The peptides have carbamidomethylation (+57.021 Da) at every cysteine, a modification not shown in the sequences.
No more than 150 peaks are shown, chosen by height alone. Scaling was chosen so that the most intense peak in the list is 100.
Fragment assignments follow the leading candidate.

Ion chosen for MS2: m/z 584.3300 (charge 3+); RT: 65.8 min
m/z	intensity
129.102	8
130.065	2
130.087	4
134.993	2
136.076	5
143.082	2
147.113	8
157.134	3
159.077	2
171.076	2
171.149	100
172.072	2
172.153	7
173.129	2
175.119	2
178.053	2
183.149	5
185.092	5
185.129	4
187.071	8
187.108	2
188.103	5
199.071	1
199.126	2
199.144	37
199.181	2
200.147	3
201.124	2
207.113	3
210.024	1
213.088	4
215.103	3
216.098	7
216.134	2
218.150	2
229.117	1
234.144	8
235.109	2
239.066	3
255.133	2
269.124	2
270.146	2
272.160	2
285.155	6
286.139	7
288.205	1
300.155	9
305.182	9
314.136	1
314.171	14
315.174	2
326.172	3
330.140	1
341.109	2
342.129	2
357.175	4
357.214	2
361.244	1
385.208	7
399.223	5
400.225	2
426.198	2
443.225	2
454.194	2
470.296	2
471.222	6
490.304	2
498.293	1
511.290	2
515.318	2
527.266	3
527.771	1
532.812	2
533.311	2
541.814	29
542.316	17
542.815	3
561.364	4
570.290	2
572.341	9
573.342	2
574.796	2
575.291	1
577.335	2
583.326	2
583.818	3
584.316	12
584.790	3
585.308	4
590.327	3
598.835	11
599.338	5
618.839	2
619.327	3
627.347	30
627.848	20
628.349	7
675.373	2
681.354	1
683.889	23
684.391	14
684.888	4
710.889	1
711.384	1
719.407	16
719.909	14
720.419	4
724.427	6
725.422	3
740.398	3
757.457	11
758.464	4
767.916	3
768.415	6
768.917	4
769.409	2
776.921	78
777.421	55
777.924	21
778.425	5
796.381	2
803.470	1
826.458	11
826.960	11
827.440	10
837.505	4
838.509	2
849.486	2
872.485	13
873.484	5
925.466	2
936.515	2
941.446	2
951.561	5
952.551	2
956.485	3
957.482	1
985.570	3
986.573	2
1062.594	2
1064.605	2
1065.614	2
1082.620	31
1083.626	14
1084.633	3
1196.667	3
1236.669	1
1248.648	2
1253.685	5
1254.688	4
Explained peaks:
* 129.102 = y1-18
* 130.087 = y1-17
* 147.113 = y1
* 157.134 = AL-28 internal
* 159.077 = AS internal
* 171.149 = a2
* 172.072 = GN internal
* 172.153 = a2 13C
* 185.129 = AL internal
* 187.071 = DA internal
* 187.108 = VD-28 internal
* 199.144 = b2
* 200.147 = b2 13C
* 201.124 = y4-17^2
* 215.103 = VD internal
* 216.134 = y2-18
* 229.117 = ID internal
* 234.144 = y2
* 269.124 = GNP internal
* 272.160 = IAS internal
* 285.155 = LGN internal
* 286.139 = VDA internal
* 300.155 = DAL internal
* 305.182 = y3
* 314.171 = b3
* 315.174 = b3 13C
* 326.172 = PID internal
* 357.175 = DALG internal
* 357.214 = a4
* 385.208 = b4
* 399.223 = VDAL internal
* 400.225 = VDAL internal 13C
* 470.296 = a5
* 498.293 = b5
* 511.290 = PIDGK internal
* 515.318 = y5
* 532.812 = y11-18^2
* 533.311 = y11-18^2 13C
* 541.814 = y11^2
* 542.316 = y11^2 13C
* 542.815 = y11^2 13C2
* 572.341 = y6
* 573.342 = y6 13C
* 590.327 = b12^2
* 598.835 = y12^2
* 599.338 = y12^2 13C
* 618.839 = b13^2
* 627.347 = y13^2
* 627.848 = y13^2 13C
* 628.349 = y13^2 13C2
* 675.373 = y14-17^2
* 683.889 = y14^2
* 684.391 = y14^2 13C
* 684.888 = y14^2 13C2
* 710.889 = y15-17^2
* 711.384 = y15-17^2 13C
* 719.407 = y15^2
* 719.909 = y15^2 13C
* 757.457 = y8
* 758.464 = y8 13C
* 767.916 = y16-18^2
* 776.921 = y16^2
* 777.421 = y16^2 13C
* 777.924 = y16^2 13C2
* 778.425 = y16^2 13C3
* 826.458 = y17^2
* 826.960 = y17^2 13C
* 872.485 = y9
* 873.484 = y9 13C
* 985.570 = y10
* 986.573 = y10 13C
* 1064.605 = y11-18
* 1065.614 = y11-18 13C
* 1082.620 = y11
* 1083.626 = y11 13C
* 1084.633 = y11 13C2
* 1196.667 = y12
* 1236.669 = b13
* 1253.685 = y13
* 1254.688 = y13 13C
Ranked matches: {"VVDALGNPIDGKGPIASK": 0.99}
Modifications: none
Chemical formula: C77H131N21O25
Calculated mass: 1749.9625 Da
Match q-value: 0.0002
Neutral mass: 1749.968 Da

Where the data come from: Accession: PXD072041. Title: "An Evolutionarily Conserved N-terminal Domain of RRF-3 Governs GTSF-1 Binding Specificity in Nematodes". Species in the dataset: Caenorhabditis briggsae and Pristionchus pacificus. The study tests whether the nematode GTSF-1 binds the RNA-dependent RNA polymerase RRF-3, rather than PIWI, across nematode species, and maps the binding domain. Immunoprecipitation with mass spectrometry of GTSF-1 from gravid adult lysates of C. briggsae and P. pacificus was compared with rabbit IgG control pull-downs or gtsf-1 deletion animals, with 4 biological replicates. Recorded for this sample: material: whole animals (gravid adults); genotype: wild type; treatment: IgG control (rabbit IgG); time: adult; extract: immunoprecipitation. Enzymatic digestion was performed using trypsin. Instrument and fragmentation method: Q Exactive Plus, HCD.